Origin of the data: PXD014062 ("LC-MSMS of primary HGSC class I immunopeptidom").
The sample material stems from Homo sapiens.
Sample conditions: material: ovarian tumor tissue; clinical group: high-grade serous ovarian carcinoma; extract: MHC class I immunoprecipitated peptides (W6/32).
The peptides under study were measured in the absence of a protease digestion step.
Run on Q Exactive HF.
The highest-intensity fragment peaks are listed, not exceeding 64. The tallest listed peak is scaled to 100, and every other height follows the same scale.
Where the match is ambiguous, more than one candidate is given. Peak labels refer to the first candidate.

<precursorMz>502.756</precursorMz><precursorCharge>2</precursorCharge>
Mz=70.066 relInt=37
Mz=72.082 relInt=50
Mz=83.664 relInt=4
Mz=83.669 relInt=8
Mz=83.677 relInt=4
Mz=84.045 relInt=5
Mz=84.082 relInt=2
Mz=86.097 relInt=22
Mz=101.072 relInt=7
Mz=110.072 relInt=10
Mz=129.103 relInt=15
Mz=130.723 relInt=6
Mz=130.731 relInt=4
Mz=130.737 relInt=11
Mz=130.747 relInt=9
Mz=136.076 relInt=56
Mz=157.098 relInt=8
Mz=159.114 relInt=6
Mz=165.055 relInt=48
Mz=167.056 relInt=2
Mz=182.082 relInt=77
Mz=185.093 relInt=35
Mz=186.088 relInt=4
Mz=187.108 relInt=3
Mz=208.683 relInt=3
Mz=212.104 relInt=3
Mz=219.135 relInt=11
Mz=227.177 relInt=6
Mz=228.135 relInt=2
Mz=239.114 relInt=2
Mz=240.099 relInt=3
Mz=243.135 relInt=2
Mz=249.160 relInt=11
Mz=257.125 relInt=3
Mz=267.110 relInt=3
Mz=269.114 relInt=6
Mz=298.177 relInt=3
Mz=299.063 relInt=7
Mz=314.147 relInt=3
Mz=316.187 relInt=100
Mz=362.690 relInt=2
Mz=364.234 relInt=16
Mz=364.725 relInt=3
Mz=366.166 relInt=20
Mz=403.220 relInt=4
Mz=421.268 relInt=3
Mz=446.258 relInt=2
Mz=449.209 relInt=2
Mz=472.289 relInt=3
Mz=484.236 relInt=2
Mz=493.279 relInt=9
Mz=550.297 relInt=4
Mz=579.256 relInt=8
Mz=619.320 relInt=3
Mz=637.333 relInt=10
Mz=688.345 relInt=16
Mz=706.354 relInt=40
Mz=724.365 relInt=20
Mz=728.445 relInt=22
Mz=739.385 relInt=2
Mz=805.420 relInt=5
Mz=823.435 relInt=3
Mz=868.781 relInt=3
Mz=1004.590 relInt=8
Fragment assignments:
182.082  y1
227.177  b2
364.234  b3
493.279  b4
550.297  b5
637.333  b6
724.365  b7
362.690  b7 2+
823.435  b8
619.320  b6-H2O
706.354  b7-H2O
805.420  b8-H2O
403.220  b8-H2O 2+
159.114  int SV-CO
187.108  int SV
239.114  int HE-CO
267.110  int HE
72.082  V immonium
84.045  E-H2O immonium
86.097  L/I immonium
110.072  H immonium
136.076  Y immonium
Best hit: IIHEGSSVY
Conf.: 0.99
Monoisotopic mass: 1003.4975 Da | Intensity explained: 44% | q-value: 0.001 | Source protein: E3 ubiquitin-protein ligase MARCHF9 (MARCHF9, Q86YJ5) | Taxon: Homo sapiens | Residues whose order the peaks leave open: none